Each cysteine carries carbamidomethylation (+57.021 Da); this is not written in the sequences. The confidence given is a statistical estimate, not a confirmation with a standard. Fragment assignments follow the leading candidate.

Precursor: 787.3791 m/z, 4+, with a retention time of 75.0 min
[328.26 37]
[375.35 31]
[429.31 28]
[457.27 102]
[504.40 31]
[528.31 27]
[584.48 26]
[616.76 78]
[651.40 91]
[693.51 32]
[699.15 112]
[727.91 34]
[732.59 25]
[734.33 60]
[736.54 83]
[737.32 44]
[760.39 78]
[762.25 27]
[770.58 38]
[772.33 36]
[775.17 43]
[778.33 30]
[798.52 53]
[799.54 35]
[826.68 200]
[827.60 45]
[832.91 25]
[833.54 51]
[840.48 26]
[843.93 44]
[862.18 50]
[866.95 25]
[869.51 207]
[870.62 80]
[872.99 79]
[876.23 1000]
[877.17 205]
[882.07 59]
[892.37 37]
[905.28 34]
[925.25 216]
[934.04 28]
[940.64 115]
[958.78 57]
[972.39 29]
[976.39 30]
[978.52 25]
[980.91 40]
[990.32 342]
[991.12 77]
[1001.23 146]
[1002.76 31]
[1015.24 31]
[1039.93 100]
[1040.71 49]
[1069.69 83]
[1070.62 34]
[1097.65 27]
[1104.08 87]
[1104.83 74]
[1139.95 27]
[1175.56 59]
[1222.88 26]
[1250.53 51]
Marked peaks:
* 375.35 = y3
* 504.40 = y4
* 651.40 = y5
* 699.15 = y12++
* 736.54 = b19+++
* 798.52 = y6
* 799.54 = y6 isotope
* 826.68 = b14++
* 862.18 = y15++
* 869.51 = y7
* 870.62 = y7 isotope
* 876.23 = b15++
* 940.64 = y8
* 990.32 = b17++
* 1001.23 = b26+++
* 1039.93 = b18++
* 1069.69 = y9
* 1070.62 = y9 isotope
* 1104.08 = b19++
Proposed sequence: TGIHYSDVLDHWVQVPMVEAAM[+15.9949]FEVEK
Est. probability: 99%
Formula: C142H212N34O43S2 | Mass error: -0.5 ppm | Matched intensity: 56% | Taxon: Trypanosoma brucei | Precursor neutral mass: 3145.487 Da

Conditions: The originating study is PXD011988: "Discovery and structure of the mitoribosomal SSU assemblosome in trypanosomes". Taxon: Trypanosoma brucei brucei TREU927. Conditions of this sample: strain: TREU927; material: affinity-purified mitoribosomal small subunit assembly intermediate. The enzyme used for digestion was trypsin. Acquisition was done on LTQ Orbitrap Elite. Low-resolution MS/MS; allow 0.5 m/z on fragment masses.